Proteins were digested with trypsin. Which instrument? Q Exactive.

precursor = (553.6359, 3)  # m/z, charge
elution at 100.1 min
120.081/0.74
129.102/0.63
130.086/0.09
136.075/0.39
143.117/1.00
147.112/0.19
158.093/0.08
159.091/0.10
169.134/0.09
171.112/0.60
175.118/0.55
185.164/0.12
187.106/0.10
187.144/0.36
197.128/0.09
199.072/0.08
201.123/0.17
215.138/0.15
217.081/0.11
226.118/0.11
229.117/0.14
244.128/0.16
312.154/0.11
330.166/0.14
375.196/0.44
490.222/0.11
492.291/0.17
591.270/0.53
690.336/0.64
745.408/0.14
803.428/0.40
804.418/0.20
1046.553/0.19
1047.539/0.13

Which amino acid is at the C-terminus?
Arginine [R].

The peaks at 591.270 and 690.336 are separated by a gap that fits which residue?
That is a gap of 99.066, so it matches valine (V) (residue mass 99.068).

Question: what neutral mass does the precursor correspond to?
1657.886 Da. Working: subtract the proton mass 1.00728 from the m/z, then multiply by 3.

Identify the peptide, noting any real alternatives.
AVIDTIDKLVTDAER
How sure: 99%

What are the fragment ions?
a2	143.117
y1-17	158.093
b2	171.112
y1	175.118
TI-28 internal	187.144
TI-18 internal	197.128
VT internal	201.123
TI internal	215.138
DT internal	217.081
ID internal	229.117
DK internal	244.128
IDT-18 internal	312.154
IDT internal	330.166
y3	375.196
y4	490.222
y5	591.270
y6	690.336
y7	803.428
y9	1046.553

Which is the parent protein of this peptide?
Mesencephalic astrocyte-derived neurotrophic factor homolog (PANT1444_LOCUS14308, A0A7S0EWZ5), residues 38 to 52.

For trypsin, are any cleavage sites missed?
Missed after K8; count 1.

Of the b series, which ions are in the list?
b2.